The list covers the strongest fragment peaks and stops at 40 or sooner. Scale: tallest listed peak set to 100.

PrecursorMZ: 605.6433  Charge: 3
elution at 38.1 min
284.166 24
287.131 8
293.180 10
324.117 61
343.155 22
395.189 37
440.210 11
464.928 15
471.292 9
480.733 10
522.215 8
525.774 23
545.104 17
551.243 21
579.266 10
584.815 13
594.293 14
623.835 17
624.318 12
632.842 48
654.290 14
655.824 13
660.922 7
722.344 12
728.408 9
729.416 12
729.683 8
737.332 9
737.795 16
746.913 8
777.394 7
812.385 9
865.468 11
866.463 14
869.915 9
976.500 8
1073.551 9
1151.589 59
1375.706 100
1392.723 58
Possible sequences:
- [-17.0265]-QPDVQLTGQHMSLIHK - 99%
Modifications: cyclisation to pyroglutamate on the N-terminus
Monoisotopic mass: 1813.9145 Da
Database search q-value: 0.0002
Protein match: Laminin subunit alpha-3 (Lama3, Q61789)
Position in protein: 1552-1567
Organism: Mus musculus
Neutral mass: 1813.908 Da
Order not shown by the fragments: Q1-D3, G8-Q9, M11-I14, H15-K16
Ions assigned:
* 284.166 = y2
* 287.131 = TGQ internal
* 324.117 = b3
* 440.210 = PDVQ internal
* 525.774 = y9++
* 551.243 = b5
* 623.835 = y11-H2O++
* 624.318 = y11-NH3++
* 632.842 = y11++
* 728.408 = y6
* 865.468 = y7
* 976.500 = y8-NH3
* 1151.589 = y10
* 1375.706 = y12-NH3
* 1392.723 = y12

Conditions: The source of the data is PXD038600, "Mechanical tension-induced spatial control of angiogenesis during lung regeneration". Species of origin: Mus musculus. The sample: strain: C57BL/6; material: lung; extract: extracellular matrix. Peptides were produced with trypsin as the protease. The data come from Q Exactive HF.